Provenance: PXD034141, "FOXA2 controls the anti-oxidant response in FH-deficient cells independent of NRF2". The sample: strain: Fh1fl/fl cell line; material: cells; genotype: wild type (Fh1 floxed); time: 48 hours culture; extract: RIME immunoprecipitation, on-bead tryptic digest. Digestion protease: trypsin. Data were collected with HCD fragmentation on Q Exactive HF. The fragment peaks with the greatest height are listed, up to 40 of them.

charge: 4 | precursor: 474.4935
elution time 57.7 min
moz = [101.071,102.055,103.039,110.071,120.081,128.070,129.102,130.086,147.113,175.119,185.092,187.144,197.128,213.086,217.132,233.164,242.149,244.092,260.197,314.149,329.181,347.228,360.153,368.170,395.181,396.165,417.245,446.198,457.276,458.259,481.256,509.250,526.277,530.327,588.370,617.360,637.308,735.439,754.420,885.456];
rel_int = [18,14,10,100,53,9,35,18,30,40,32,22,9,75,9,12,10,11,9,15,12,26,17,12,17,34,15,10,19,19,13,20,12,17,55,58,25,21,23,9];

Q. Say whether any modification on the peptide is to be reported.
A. No.

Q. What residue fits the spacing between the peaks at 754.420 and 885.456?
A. A residue mass of 131.040, that of methionine (M), matches the observed gap of 131.036.

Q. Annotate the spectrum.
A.
imm(H) 110.07
y5 617.36
imm(F) 120.08
y1 175.12
b3-NH3 396.17
b5-NH3 637.31
y6 754.42
b4-NH3 509.25
a1 101.07
b3-H2O 395.18
y4 530.33
y3 417.25
imm(E) 102.06
b4 526.28
internal-NE 244.09
internal-IQ 242.15
y7 885.46

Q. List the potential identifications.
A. QFHIQLNEMHSLLER
Estimated probability: 0.99
Alternative assignments: -

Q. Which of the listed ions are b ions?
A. b4.

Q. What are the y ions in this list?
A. y1, y3, y4, y5, y6 and y7.

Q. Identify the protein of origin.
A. Protein NEDD1 (Nedd1, P33215), residues 621 to 635.

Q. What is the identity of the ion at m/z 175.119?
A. m/z 175.119 corresponds to y1, i.e. the last residue (R), charge 1+.